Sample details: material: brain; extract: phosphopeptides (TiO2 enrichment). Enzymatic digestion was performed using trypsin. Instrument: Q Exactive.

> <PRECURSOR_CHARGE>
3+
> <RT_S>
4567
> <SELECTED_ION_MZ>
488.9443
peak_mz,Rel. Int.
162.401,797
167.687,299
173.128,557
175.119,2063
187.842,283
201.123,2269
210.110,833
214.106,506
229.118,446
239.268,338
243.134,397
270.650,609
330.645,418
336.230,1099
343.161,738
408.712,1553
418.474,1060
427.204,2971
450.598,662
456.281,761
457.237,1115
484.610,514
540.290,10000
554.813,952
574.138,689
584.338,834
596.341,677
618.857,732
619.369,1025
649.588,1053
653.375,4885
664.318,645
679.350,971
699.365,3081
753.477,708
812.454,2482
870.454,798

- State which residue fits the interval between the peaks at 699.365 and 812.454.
  A residue mass of 113.084, that of leucine or isoleucine (L/I), matches the observed gap of 113.089.

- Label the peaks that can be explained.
  175.119  y1
427.204  y3
214.106  y3++
540.290  y4
270.650  y4++
653.375  y5
554.813  y9++
618.857  y10++
229.118  b2
456.281  b4
699.365  b6
812.454  b7
201.123  a2
343.161  internal VEN

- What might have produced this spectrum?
  DLKVENILLHDR
Confidence: near certain, 99%

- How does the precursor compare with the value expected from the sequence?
  The m/z should be 488.9438 in theory, so the error is +1.0 ppm.

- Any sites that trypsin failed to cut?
  1: after K3.

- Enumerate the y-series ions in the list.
  y1, y3, y4, y5, y9 and y10.

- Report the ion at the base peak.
  The peak at m/z 540.290 is y4: the last 4 residues (LHDR), charge 1+.